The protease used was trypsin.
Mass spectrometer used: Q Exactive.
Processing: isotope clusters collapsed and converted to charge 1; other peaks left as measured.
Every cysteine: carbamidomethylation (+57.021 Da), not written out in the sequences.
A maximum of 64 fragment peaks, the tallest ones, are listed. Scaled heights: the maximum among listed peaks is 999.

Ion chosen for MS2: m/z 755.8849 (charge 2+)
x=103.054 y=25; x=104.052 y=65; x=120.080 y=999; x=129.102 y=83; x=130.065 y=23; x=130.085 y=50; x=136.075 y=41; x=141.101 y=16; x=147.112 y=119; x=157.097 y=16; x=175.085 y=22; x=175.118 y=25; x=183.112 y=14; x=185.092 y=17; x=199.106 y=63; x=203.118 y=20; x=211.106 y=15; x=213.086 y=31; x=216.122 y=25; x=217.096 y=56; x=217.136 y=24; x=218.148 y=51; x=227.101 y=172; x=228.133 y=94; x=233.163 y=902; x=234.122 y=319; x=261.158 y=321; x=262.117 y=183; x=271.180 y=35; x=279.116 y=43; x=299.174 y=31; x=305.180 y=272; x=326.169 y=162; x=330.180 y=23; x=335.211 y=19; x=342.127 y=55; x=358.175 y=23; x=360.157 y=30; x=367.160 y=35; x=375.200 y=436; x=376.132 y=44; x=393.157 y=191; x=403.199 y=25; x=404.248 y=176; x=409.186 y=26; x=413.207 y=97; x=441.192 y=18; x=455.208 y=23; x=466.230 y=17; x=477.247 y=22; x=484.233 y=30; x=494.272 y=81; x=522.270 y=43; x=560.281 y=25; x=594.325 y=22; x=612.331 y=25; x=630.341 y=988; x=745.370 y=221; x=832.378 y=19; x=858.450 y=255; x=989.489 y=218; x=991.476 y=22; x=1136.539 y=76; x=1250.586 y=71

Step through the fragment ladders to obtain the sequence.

Precursor at m/z 755.8849 and 2+, hence neutral mass 1509.755 Da.

y series, read from the C-terminus, starting from water plus a proton (19.018):
y1 147.112: +128.094 = K
y2 218.148: +71.036 = A
y3 305.180: +87.032 = S
y4 404.248: +99.068 = V
y6 630.341: +226.093 = a gap that could be E + P
y7 745.370: +115.029 = D
y8 858.450: +113.080 = L/I
y9 989.489: +131.039 = M
What is left from the last y ion to MH+: 521.27 = a gap (residues unknown)

b series (read from the N-terminus; start 1.007, a proton):
b2 261.158: +260.151 = a gap that could be F + L/I
b3 375.200: +114.042 = N
b4 522.270: +147.070 = F

Reading, N- to C-terminus: {260.151}NFMLD{226.093}VSAK (unresolved stretches are given as masses). Read L as L or I.

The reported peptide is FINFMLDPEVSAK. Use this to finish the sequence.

- FI: calculated 260.152, observed 260.151
- PE: calculated 226.095, observed 226.093
Calculated mass 1509.754 Da; observed 1509.755 Da.

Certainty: very high, 99%
Peak annotations: 104.052 = M immonium, 120.080 = F immonium, 129.102 = y1-H2O, 130.085 = y1-NH3, 147.112 = y1, 185.092 = DP-CO internal, 199.106 = PE-CO internal, 213.086 = DP internal, 218.148 = y2, 227.101 = PE internal, 228.133 = IN internal, 233.163 = a2, 234.122 = NF-CO internal, 261.158 = b2, 262.117 = NF internal, 279.116 = FM internal, 305.180 = y3, 326.169 = LDP internal, 342.127 = DPE internal, 358.175 = b3-NH3, 360.157 = MLD internal, 375.200 = b3, 393.157 = NFM internal, 404.248 = y4, 441.192 = DPEV internal, 455.208 = LDPE internal, 494.272 = a4, 522.270 = b4, 612.331 = y6-H2O, 630.341 = y6, 745.370 = y7, 858.450 = y8, 989.489 = y9